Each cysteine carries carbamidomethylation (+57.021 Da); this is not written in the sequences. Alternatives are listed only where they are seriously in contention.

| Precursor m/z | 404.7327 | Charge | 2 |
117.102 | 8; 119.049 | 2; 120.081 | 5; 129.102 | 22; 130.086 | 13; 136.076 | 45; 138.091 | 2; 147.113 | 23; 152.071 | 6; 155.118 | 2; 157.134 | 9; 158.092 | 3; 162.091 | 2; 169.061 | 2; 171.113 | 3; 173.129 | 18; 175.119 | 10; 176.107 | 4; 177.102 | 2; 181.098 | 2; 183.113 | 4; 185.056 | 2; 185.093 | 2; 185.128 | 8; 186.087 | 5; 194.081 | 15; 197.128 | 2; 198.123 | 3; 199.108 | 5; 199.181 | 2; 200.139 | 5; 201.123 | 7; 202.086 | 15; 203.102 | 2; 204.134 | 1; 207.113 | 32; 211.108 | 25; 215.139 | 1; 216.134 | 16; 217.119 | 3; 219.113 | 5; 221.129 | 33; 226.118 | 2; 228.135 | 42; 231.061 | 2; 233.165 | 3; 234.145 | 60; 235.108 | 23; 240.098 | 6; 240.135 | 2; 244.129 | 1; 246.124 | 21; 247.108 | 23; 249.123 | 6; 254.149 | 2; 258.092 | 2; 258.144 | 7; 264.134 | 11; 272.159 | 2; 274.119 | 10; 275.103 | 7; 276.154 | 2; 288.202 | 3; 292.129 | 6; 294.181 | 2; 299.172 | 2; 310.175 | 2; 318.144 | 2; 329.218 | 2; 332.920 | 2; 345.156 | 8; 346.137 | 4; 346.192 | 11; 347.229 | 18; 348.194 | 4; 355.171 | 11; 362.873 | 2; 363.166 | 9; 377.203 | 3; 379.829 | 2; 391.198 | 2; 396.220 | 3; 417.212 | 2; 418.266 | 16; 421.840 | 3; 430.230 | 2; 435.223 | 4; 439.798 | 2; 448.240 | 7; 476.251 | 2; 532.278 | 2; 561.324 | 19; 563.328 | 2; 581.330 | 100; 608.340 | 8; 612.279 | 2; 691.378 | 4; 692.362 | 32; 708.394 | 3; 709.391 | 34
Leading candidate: VQYALSK (99%)
PTMs: none
Mass error: +2.2 ppm
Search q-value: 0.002
Residues whose order the peaks leave open: none
Interpreted peaks:
581.330	y5
234.145	y2
136.076	immonium Y
228.135	b2
709.391	y6
207.113	internal-YA-CO
692.362	y6-NH3
211.108	b2-NH3
235.108	internal-YA
147.113	y1
129.102	y1-H2O
347.229	y3
216.134	y2-H2O
418.266	y4
130.086	y1-NH3
346.192	y6-H2O^2
264.134	internal-QY-CO
363.166	internal-QYA
157.134	internal-AL-CO
185.128	internal-AL
201.123	y4-NH3^2
292.129	internal-QY
200.139	a2
691.378	y6-H2O
348.194	internal-YAL
435.223	internal-YALS
396.220	precursor-NH3^2
217.119	y2-NH3
391.198	b3
272.159	internal-ALS
329.218	y3-H2O
254.149	internal-ALS-H2O
476.251	internal-QYAL

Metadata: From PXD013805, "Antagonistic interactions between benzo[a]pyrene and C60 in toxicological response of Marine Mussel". Species sampled: Mytilus galloprovincialis. Digested with trypsin. Note that the instrument was LTQ Orbitrap Velos.